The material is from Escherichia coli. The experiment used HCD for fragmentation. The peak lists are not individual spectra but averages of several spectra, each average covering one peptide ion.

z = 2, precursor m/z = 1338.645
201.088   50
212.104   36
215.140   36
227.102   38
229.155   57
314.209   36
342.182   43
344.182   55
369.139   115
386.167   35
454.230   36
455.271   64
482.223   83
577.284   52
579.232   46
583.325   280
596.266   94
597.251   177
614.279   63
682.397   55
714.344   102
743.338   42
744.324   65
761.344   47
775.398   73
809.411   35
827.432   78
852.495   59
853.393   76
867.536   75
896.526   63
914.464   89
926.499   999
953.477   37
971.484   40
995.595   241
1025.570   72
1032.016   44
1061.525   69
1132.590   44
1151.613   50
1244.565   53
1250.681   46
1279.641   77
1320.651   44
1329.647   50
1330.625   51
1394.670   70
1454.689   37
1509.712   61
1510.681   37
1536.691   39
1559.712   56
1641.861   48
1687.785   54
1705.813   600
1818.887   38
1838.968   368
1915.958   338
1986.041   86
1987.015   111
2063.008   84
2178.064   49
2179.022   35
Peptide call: QGAELDFPIPVDDFAFSLHDLSDK
Posterior probability: 99%
Alternatives: none in contention
PTMs: none; Molecular formula: C122H178N28O40; Monoisotopic mass: 2675.2755 Da; Share of listed intensity explained: 46%; Bonds covered: 15 of 23; Protein: Mannose-6-phosphate isomerase (manA, P00946); Organism: Escherichia coli; Order not shown by the fragments: Q1-E4, P10-V11, D20-K24
Ions assigned: 577.28 y5, 714.34 y6, 827.43 y7, 914.46 y8, 1061.53 y9, 1132.59 y10, 1279.64 y11, 1394.67 y12, 1509.71 y13, 1705.81 y15, 853.39 y15^2+, 1818.89 y16, 1915.96 y17, 2063.01 y18, 1032.02 y18^2+, 2178.06 y19, 386.17 b4, 614.28 b6, 761.34 b7, 971.48 b9, 809.41 y7-H2O, 1687.79 y15-H2O, 369.14 b4-NH3, 482.22 b5-NH3, 596.27 b6-H2O, 597.25 b6-NH3, 743.34 b7-H2O, 744.32 b7-NH3, 953.48 b9-H2O, 1329.65 prec-H2O^2+, 201.09 int. AE, 455.27 int. FPIP